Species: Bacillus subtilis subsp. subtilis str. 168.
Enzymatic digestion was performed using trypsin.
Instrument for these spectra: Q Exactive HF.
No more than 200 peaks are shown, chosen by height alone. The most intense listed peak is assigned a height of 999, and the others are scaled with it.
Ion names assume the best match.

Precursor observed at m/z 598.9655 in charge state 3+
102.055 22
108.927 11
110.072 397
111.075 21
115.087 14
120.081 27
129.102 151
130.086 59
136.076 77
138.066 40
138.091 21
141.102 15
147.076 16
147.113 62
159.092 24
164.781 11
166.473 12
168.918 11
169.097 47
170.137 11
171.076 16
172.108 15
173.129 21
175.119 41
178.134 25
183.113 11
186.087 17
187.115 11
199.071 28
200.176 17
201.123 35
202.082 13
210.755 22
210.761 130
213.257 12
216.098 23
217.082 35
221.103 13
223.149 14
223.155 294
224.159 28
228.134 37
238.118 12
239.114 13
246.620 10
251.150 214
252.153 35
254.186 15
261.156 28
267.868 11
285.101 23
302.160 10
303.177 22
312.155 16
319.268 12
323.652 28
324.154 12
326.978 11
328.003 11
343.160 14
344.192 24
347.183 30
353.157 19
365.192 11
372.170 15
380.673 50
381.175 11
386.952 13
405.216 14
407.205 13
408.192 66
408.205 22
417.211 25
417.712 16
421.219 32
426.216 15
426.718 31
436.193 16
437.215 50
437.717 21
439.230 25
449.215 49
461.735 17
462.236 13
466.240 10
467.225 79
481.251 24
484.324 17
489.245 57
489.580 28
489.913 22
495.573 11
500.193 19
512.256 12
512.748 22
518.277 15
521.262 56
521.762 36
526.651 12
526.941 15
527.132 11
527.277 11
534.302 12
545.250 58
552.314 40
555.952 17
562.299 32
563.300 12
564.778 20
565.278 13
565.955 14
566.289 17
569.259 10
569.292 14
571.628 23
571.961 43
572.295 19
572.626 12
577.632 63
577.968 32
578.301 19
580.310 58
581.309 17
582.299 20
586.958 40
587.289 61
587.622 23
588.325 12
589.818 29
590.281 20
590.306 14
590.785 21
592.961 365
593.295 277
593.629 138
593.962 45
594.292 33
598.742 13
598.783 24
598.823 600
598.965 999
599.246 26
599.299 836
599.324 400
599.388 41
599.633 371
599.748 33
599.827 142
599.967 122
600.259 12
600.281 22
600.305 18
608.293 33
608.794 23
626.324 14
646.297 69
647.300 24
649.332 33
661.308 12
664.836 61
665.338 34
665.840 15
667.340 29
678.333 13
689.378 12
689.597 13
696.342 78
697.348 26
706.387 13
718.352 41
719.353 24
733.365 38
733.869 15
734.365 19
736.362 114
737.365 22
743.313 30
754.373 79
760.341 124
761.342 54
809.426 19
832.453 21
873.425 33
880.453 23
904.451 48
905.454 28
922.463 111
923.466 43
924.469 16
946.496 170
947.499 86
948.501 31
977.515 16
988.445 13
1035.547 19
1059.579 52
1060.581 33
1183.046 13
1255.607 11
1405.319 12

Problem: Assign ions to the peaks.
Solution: {"147.113": "y(1)", "261.156": "y(2)", "408.192": "y(3)", "545.250": "y(4)", "646.297": "y(5)", "323.652": "y(5)++", "760.341": "y(6)", "380.673": "y(6)++", "873.425": "y(7)", "437.215": "y(7)++", "521.262": "y(9)++", "564.778": "y(10)++", "608.293": "y(11)++", "664.836": "y(12)++", "733.365": "y(13)++", "489.245": "y(13)+++", "526.941": "y(14)+++", "555.952": "y(15)+++", "217.082": "b(2)", "467.225": "b(4)", "580.310": "b(5)", "667.340": "b(6)", "754.373": "b(7)", "426.216": "b(8)++", "922.463": "b(9)", "461.735": "b(9)++", "1035.547": "b(10)", "518.277": "b(10)++", "129.102": "y(1)-H2O", "130.086": "y(1)-NH3", "344.192": "y(3)-CH4SO", "481.251": "y(4)-CH4SO", "582.299": "y(5)-CH4SO", "696.342": "y(6)-CH4SO", "743.313": "y(6)-NH3", "809.426": "y(7)-CH4SO", "405.216": "y(7)-CH4SO++", "977.515": "y(9)-CH4SO", "512.256": "y(9)-H2O++", "512.748": "y(9)-NH3++", "199.071": "b(2)-H2O", "312.155": "b(3)-H2O", "449.215": "b(4)-H2O", "562.299": "b(5)-H2O", "649.332": "b(6)-H2O", "736.362": "b(7)-H2O", "417.211": "b(8)-H2O++", "904.451": "b(9)-H2O", "566.289": "b(11)-H2O++", "102.055": "a(1)", "439.230": "a(4)", "552.314": "a(5)", "577.632": "precursor-CH4SO+++", "592.961": "precursor-H2O+++", "598.965": "precursor+++", "141.102": "internal PA-CO", "169.097": "internal PA", "173.129": "internal SL-CO", "183.113": "internal SL-H2O", "201.123": "internal SL", "216.098": "internal NT", "221.103": "internal TH-H2O", "223.155": "internal LH-CO", "228.134": "internal IN", "239.114": "internal TH", "251.150": "internal LH", "285.101": "internal HM[Oxidation]", "343.160": "internal SSPA", "353.157": "internal NTH", "466.240": "internal INTH", "500.193": "internal NTHM[Oxidation]", "110.072": "imm. H", "111.075": "imm. H isotope", "224.159": "internal LH-CO isotope", "252.153": "internal LH isotope", "324.154": "y(5)++ isotope", "381.175": "y(6)++ isotope", "417.712": "b(8)-H2O++ isotope", "437.717": "y(7)++ isotope", "462.236": "b(9)++ isotope", "489.580": "y(13)+++ isotope", "489.913": "y(13)+++ 2nd isotope", "521.762": "y(9)++ isotope", "527.277": "y(14)+++ isotope", "563.300": "b(5)-H2O isotope", "565.278": "y(10)++ isotope", "577.968": "precursor-CH4SO+++ isotope", "578.301": "precursor-CH4SO+++ 2nd isotope", "581.309": "b(5) isotope", "593.295": "precursor-H2O+++ isotope", "593.629": "precursor-H2O+++ 2nd isotope", "593.962": "precursor-H2O+++ 3rd isotope", "599.299": "precursor+++ isotope", "599.633": "precursor+++ 2nd isotope", "599.967": "precursor+++ 3rd isotope", "608.794": "y(11)++ isotope", "647.300": "y(5) isotope", "665.338": "y(12)++ isotope", "665.840": "y(12)++ 2nd isotope", "697.348": "y(6)-CH4SO isotope", "733.869": "y(13)++ isotope", "734.365": "y(13)++ 2nd isotope", "737.365": "b(7)-H2O isotope", "761.342": "y(6) isotope", "905.454": "b(9)-H2O isotope", "923.466": "b(9) isotope", "924.469": "b(9) 2nd isotope"}

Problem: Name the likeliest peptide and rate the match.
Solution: ESLHLSSPAINTHM[Oxidation]NK
Estimated probability: 99%